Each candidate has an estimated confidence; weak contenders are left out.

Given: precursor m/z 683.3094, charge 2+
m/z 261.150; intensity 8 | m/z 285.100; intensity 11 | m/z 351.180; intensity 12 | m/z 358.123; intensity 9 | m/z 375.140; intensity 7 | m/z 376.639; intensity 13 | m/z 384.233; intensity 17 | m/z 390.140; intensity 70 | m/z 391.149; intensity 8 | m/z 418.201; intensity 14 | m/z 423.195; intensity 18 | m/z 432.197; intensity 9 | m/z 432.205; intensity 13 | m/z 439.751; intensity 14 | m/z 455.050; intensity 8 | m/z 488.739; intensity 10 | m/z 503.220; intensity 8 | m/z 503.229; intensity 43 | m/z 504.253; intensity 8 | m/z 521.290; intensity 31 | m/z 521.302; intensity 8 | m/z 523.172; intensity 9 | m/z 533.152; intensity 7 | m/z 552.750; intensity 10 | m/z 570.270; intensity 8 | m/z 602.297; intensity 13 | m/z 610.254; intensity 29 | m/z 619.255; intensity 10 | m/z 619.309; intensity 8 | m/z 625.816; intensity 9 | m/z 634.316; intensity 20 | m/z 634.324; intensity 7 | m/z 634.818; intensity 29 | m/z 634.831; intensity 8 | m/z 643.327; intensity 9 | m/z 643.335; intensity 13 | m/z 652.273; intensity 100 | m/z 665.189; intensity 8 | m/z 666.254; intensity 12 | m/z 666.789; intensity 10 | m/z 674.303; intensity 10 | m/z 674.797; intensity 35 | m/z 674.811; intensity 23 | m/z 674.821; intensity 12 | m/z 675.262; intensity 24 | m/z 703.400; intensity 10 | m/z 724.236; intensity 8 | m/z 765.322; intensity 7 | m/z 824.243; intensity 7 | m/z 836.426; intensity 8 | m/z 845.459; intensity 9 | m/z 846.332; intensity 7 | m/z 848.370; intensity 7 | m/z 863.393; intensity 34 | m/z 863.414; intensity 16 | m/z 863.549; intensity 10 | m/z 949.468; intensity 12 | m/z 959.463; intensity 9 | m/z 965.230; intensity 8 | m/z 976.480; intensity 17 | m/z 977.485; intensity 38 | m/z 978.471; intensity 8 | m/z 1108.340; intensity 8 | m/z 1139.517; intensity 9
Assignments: y2+ 390.140, y3+ 503.229, y4+ 602.297, b3+ 384.233, b4+ 521.290, b4++ 261.150, b6+ 863.393, b6++ 432.197, b7+ 976.480, b7++ 488.739, b8++ 610.254, b6-H2O++ 423.195, b7-NH3+ 959.463, precursor-H3PO4++ 634.324, precursor-H2O++ 674.303, precursor-NH3++ 674.797, precursor-H3PO4++ 13C 634.831
Best hit: RLNHY(+79.97)VLY(+79.97)K
Certainty: very strong, 99%
Modified residues: phosphorylation on Y5 and phosphorylation on Y8
Precursor error: -0.1 ppm
Bond coverage: 6 of 8
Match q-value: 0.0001
Protein's organism: Homo sapiens

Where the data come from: Sampled organism(s): Homo sapiens. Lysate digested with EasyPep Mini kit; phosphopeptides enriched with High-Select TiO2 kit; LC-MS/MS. Sample details: strain: HEK293T; material: cell lysate; extract: TiO2 phosphopeptide enrichment. Peptides were produced with trypsin as the protease.